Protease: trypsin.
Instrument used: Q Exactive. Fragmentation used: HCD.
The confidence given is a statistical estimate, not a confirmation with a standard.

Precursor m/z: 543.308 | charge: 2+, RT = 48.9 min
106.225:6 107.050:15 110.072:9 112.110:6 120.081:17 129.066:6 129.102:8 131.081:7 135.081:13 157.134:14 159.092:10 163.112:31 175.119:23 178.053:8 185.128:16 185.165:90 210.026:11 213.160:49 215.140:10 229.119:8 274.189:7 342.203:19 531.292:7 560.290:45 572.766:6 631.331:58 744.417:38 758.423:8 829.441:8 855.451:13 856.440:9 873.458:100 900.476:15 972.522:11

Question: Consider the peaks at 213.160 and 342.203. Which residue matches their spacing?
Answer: That is a gap of 129.043, so it matches glutamate (E) (residue mass 129.043).

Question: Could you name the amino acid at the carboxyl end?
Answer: Arginine, i.e. R.

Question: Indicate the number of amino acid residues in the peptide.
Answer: 10 residues long.

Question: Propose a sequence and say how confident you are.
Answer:
1. LVELAGWAAR, 99%

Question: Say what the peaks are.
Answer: 129.066 internal AG, 157.134 internal LA-CO, 159.092 W immonium, 175.119 y1, 185.128 internal LA, 185.165 a2, 213.160 b2, 229.119 internal VE, 342.203 b3, 560.290 y5, 631.331 y6, 744.417 y7, 855.451 y8-H2O, 873.458 y8, 972.522 y9

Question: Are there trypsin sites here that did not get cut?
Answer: Zero missed sites.

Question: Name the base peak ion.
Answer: m/z 873.458 is identified as y8, representing the last 8 residues (ELAGWAAR), charge 1+.